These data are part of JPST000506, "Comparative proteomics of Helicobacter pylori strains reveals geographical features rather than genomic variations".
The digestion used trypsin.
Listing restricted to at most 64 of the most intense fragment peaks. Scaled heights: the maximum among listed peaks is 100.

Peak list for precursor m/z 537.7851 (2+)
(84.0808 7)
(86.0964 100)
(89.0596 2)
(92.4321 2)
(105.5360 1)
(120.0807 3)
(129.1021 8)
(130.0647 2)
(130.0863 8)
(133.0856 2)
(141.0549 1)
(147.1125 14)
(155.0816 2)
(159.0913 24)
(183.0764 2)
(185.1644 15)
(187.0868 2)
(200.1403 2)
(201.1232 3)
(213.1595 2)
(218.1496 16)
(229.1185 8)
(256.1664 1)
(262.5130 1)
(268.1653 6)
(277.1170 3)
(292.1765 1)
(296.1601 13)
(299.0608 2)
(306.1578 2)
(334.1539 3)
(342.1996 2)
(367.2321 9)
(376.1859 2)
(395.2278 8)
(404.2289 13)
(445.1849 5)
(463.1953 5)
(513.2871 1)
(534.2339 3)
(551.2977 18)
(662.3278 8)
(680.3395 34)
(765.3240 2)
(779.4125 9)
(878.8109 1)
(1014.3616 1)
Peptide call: [Gln->pyro-Glu]-QALVEFWAK
Chance of being right: 0.99
Could also be: nothing close
Elemental formula: C53H75N11O13; Monoisotopic mass: 1073.5546 Da; Mass error: +1.0 ppm; Share of listed intensity explained: 94%; Backbone bonds with an ion: 7 of 8; Protein: Putative peptidyl-prolyl cis-trans isomerase HP_0175 (HP_0175, P56112); Precursor neutral mass: 1073.556 Da; Residues whose order the peaks leave open: Q1-A2
Fragment ions: [(84.08, "imm(K-17)"), (86.10, "imm(L/I)"), (120.08, "imm(F)"), (129.10, "y1-18"), (130.09, "y1-17"), (147.11, "y1"), (155.08, "a2"), (159.09, "imm(W)"), (183.08, "b2"), (185.16, "internal LV-28"), (200.14, "y2-18"), (201.12, "y2-17"), (213.16, "internal LV"), (218.15, "y2"), (229.12, "internal VE"), (268.17, "a3"), (277.12, "internal EF"), (296.16, "b3"), (306.16, "internal FW-28"), (334.15, "internal FW"), (342.20, "internal LVE"), (367.23, "a4"), (376.19, "internal VEF"), (395.23, "b4"), (404.23, "y3"), (445.18, "internal EFW-18"), (463.20, "internal EFW"), (534.23, "internal EFWA"), (551.30, "y4"), (662.33, "y5-18"), (680.34, "y5"), (779.41, "y6")]